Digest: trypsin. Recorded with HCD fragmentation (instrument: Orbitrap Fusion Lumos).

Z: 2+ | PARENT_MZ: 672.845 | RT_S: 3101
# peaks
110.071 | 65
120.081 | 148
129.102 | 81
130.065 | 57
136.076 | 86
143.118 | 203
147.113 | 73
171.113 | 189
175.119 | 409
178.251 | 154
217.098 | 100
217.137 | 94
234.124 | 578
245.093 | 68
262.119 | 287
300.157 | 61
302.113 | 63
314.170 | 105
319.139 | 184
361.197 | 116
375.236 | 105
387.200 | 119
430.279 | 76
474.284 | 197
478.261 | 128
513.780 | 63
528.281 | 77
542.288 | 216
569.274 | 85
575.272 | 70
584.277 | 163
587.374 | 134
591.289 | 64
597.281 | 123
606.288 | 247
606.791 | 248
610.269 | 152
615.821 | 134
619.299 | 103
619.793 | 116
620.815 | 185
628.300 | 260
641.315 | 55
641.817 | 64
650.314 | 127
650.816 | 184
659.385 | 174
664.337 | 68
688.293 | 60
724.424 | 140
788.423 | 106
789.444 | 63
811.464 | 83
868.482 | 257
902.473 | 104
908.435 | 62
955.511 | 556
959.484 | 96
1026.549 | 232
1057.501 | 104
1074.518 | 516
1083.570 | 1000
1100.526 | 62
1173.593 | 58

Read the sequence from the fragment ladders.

The neutral mass calculated from the precursor m/z 672.845 and charge 2+ is 1343.675 Da.

y series, read from the C-terminus, beginning at water plus a proton (19.018):
y1 175.119: +156.101 = R
y2 361.197: +186.078 = W
y3 474.284: +113.087 = L/I
y4 587.374: +113.090 = L/I
y5 724.424: +137.050 = H
y6 811.464: +87.040 = S
y7 868.482: +57.018 = G
y8 955.511: +87.029 = S
y9 1026.549: +71.038 = A
y10 1083.570: +57.021 = G
What remains between the final y ion and the whole peptide (MH+)? 261.11 = tentatively F + N, order unknown

b ladder (N-terminus first), start = proton (1.007):
b2 262.119: +261.112 = tentatively F + N, order unknown
b3 319.139: +57.020 = G

What the steps support is [261.112]GASGSHLLWR; they leave the rest open. Leu and Ile weigh the same, so both are written L.

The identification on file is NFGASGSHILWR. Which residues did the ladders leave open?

Gap 261.112 -> NF (261.111)
Its calculated mass is 1343.673 Da, and the precursor gives 1343.675.

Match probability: 99%
Interpreted peaks:
mz,ion
1083.570,y(10)
234.124,a(2)
955.511,y(8)
175.119,y(1)
262.119,b(2)
868.482,y(7)
1026.549,y(9)
542.288,y(10)++
474.284,y(3)
319.139,b(3)
120.081,immonium F
724.424,y(5)
615.821,y(11)++
587.374,y(4)
478.261,y(8)++
361.197,y(2)
811.464,y(6)
664.337,p-NH3++
245.093,b(2)-NH3
110.071,immonium H
302.113,b(3)-NH3
513.780,y(9)++